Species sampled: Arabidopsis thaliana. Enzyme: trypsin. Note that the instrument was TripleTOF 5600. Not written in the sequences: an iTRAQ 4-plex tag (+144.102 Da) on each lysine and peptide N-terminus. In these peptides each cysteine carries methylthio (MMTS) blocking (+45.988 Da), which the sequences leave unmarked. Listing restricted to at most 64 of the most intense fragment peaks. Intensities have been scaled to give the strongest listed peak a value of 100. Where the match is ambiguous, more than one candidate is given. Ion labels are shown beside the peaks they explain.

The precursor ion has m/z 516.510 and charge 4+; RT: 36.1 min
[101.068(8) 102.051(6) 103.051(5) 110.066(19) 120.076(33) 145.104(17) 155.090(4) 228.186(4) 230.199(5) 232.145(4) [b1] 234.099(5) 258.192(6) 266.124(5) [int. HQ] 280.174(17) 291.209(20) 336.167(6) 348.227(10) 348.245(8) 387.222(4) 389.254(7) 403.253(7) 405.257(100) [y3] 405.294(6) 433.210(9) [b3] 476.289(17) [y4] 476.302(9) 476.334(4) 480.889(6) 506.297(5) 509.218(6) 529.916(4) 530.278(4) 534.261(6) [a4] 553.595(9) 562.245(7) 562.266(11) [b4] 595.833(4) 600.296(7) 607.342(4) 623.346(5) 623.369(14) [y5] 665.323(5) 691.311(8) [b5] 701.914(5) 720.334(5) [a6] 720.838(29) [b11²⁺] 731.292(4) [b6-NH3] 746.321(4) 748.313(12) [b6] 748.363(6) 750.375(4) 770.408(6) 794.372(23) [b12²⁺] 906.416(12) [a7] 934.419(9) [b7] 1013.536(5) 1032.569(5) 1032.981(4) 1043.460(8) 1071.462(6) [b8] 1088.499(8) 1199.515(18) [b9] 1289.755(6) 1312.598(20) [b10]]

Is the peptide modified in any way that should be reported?
No reportable modification.

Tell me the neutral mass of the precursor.
2062.011 Da. Working: subtract the proton mass 1.00728 from the m/z, then multiply by 4.

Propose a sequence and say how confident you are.
SSNEEGWHQIQFAGGK
Estimated probability: 0.99

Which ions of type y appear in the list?
y3, y4 and y5.

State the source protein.
Vacuolar membrane protease (At5g20655, Q0WVZ7), residues 822 to 837 (not unique: other genes encoding it, 3).

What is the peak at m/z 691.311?
Ion: b5. m/z: 691.311. Corresponds to the first 5 residues (SSNEE), charge 1+.